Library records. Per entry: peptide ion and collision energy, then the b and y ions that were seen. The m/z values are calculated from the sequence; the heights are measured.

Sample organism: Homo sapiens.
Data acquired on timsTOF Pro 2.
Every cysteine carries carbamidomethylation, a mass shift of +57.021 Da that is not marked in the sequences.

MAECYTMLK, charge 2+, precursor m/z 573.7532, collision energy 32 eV
391.237 39 y_3
492.285 36 y_4
655.348 53 y_5
756.269 47 b_6
815.379 100 y_6
944.422 33 y_7
1015.459 32 y_8

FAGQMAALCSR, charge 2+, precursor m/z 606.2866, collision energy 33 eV
219.113 25 b_2
404.193 83 b_4
422.182 21 y_3
535.233 61 b_5
535.266 23 y_4
606.270 49 b_6
606.303 52 y_5
677.340 100 y_6
790.392 28 b_8
808.380 29 y_7
936.439 25 y_8
993.460 20 y_9
1064.498 20 y_10

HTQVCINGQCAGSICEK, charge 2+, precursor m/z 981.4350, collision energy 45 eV
239.114 100 b_2
436.186 78 y_3
466.241 23 b_4
626.271 75 b_5
739.356 39 b_6
853.398 9 b_7
1198.509 34 b_10
1223.514 62 y_11
1413.600 8 b_13

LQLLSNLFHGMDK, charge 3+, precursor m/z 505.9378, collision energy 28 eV
355.234 66 b_3
450.202 42 y_4
481.232 40 y_8++
524.748 100 y_9++
581.290 36 y_10++
587.261 79 y_5
637.832 53 y_11++
734.329 45 y_6
847.413 36 y_7
961.456 40 y_8
1048.488 57 y_9
1161.572 30 y_10

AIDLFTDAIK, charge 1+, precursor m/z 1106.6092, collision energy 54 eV
300.155 72 b_3
413.239 60 b_4
446.261 84 y_4
547.309 50 y_5
560.308 63 b_5
661.356 43 b_6
694.377 42 y_6
776.383 74 b_7
807.461 57 y_7
847.420 100 b_8
960.504 46 b_9

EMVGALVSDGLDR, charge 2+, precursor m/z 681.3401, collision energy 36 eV
290.146 24 y_2
403.230 24 y_3
417.180 11 b_4
460.251 27 y_4
575.278 27 y_5
601.301 26 b_6
662.310 100 y_6
761.379 50 y_7
874.463 25 y_8
945.500 25 y_9
1002.521 11 y_10
1101.590 44 y_11

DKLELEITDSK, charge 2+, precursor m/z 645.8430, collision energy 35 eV
349.172 59 y_3
357.213 49 b_3
450.219 100 y_4
486.256 74 b_4
563.304 7 y_5
599.340 28 b_5
692.346 39 y_6
728.383 88 b_6
805.430 55 y_7
841.467 67 b_7
934.473 48 y_8
942.514 33 b_8
1047.557 90 y_9

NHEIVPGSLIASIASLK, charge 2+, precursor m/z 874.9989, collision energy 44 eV
252.109 40 b_2
381.152 84 b_3
418.266 40 y_4
494.236 100 b_4
531.350 88 y_5
593.304 88 b_5
618.382 46 y_6
689.419 67 y_7
690.357 58 b_6
802.503 54 y_8
915.587 13 y_9
947.495 38 b_9
1059.641 45 y_11
1156.694 39 y_12
1255.762 19 y_13
1368.846 47 y_14
1497.889 45 y_15

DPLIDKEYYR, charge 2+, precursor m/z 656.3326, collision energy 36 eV
326.171 87 b_3
630.288 86 y_4
758.383 100 y_5
873.410 54 y_6
986.494 61 y_7
1099.578 70 y_8